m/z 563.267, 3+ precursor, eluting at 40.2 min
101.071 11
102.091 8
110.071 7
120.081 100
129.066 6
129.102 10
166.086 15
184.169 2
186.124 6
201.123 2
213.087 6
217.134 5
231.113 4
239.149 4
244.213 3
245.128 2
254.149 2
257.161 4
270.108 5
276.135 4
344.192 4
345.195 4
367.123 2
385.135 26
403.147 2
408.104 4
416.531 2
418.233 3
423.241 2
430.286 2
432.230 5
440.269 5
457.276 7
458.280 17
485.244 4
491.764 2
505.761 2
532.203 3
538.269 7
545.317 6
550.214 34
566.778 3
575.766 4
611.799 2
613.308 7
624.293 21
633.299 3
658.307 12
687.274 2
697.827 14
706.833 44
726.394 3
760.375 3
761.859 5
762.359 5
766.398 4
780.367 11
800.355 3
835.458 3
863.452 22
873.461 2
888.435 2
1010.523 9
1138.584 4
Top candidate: GAFPPRFDLHPDGDF
Confidence: secure, 99%
Modifications: none
Formula: C79H106N20O22
Explained intensity: 63%
Backbone bonds with an ion: 7 of 14
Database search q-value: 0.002
Protein match: Myosin heavy chain, muscle-like (LOC103512418, A0A3Q0IZQ4)
Residues the ladder does not order: G1-A2, P5-D8, P11-D14
Assignments: 101.071 -> a2 | 110.071 -> immonium H | 120.081 -> immonium F | 129.066 -> b2 | 166.086 -> y1 | 213.087 -> int(PD) | 217.134 -> int(FP-CO) | 245.128 -> int(FP) | 270.108 -> int(PDG) | 276.135 -> b3 | 385.135 -> int(PDGD) | 532.203 -> y5-H2O | 550.214 -> y5 | 613.308 -> int(PPRFD) | 658.307 -> y11²⁺ | 687.274 -> y6 | 697.827 -> y12-H2O²⁺ | 706.833 -> y12²⁺ | 726.394 -> int(PPRFDL) | 761.859 -> b14²⁺ | 762.359 -> b14²⁺ iso1 | 766.398 -> int(PRFDLH) | 780.367 -> y13²⁺ | 800.355 -> y7 | 888.435 -> b8 | 1138.584 -> b10

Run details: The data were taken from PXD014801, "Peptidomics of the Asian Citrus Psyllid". Sample: Diaphorina citri. Proteolytic digestion was not part of the sample preparation. Instrument for these spectra: Orbitrap Fusion Lumos.